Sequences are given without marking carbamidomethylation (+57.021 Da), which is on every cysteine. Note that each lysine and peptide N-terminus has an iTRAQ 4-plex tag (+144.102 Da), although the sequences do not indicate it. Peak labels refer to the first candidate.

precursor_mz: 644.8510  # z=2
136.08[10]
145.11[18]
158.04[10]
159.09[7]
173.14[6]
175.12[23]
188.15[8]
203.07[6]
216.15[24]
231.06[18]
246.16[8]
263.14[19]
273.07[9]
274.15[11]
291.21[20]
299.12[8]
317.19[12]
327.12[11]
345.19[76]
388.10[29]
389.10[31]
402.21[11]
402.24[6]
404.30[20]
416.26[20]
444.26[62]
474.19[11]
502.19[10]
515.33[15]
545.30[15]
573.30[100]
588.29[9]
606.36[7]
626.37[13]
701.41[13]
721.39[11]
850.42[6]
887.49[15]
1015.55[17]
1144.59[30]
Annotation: 175.12 y1 +R; 402.24 y3 +NL; 515.33 y4 +L; 701.41 y5 +W; 887.49 y6 +W; 1015.55 y7 +Q; 274.15 b1 +E; 402.21 b2 +Q; 588.29 b3 +W; 246.16 a1; 159.09 immonium W; 145.11 tag ion
Assignment: EQWWLNLR
Assignment confidence: very strong
PTMs: only the fixed ones
Calculated mass: 1287.6846 Da
Error: +2.2 ppm
Intensity explained: 20%
Bond coverage: 6 of 7
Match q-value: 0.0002
Protein match: ATP-dependent 6-phosphofructokinase, liver type (Pfkl, P12382)
Location: 738-745
Organism: Mus musculus
Order not shown by the fragments: N6-L7

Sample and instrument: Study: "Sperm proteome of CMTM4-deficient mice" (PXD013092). Species of origin: Mus musculus. The sample: material: sperm; itraq mix: Cmtm4 knockout and wild type. For digestion, trypsin was used. Instrument of acquisition: Q Exactive.